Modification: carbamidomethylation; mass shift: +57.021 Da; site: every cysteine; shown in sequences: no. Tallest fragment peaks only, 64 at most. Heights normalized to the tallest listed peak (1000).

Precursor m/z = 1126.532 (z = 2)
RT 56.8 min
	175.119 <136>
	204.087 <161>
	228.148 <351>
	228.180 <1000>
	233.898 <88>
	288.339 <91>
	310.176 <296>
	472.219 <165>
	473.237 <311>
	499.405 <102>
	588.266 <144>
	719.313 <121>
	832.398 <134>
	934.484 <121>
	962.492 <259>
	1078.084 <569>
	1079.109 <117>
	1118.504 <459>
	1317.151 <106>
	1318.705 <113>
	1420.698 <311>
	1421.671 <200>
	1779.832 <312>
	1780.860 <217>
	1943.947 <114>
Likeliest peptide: AREDIFMVTLEDIMDYYK
How sure: probable, 90%
Modified residues: none | Backbone bonds with an ion: 8 of 17 | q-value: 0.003 | Protein: Zinc-alpha-2-glycoprotein (AZGP1, A0A3Q2I8Y6) | Location: 117-134 | Precursor neutral mass: 2251.049 Da | Residues whose order the peaks leave open: A1-R2, E3-D4, I5-V8, T9-D12, Y17-K18
Peak labels:
b2	228.148
y2	310.176
b4	472.219
y3	473.237
y4	588.266
y5	719.313
y6	832.398
a8	934.484
b8	962.492
b12	1420.698
b15	1779.832
y14	1780.860

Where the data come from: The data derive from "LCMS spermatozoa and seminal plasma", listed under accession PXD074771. Origin (species): Equus caballus. Sample conditions: material: seminal plasma. Protease: trypsin. The fragmentation method was HCD, and the measurements were made on Q Exactive HF.